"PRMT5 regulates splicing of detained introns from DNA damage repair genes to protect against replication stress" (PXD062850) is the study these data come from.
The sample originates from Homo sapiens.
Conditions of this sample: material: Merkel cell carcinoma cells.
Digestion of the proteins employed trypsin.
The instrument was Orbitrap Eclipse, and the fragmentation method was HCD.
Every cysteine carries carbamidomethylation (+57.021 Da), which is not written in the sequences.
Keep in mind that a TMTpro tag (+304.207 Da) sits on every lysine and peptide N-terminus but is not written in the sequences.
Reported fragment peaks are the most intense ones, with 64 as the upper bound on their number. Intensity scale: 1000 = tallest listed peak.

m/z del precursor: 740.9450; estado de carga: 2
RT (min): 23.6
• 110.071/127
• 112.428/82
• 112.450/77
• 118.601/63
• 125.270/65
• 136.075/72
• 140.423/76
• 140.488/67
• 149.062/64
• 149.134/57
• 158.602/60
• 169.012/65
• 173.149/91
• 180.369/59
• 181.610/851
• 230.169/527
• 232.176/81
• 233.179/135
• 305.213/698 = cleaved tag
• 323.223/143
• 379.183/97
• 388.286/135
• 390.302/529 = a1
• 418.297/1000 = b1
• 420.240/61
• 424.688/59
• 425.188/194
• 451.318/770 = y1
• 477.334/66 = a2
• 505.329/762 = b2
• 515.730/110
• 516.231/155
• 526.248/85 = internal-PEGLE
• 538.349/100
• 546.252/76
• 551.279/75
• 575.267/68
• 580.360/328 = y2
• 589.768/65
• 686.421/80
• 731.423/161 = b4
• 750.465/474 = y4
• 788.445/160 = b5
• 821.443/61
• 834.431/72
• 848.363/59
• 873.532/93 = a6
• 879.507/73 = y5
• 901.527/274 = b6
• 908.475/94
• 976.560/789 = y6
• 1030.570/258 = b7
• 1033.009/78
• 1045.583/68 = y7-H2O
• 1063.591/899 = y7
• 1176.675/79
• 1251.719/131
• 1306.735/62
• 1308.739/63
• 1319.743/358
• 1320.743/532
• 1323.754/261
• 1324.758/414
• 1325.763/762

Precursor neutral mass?
(m/z − 1.00728) × 2 = 1479.875 Da.

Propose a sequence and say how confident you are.
1) ISPEGLEK 0.99

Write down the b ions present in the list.
b1, b2, b4, b5, b6 and b7.

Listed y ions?
y1, y2, y4, y5, y6 and y7.

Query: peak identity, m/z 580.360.
m/z 580.360: y2, the last 2 residues (EK), charge 1+.

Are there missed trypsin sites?
The peptide contains none.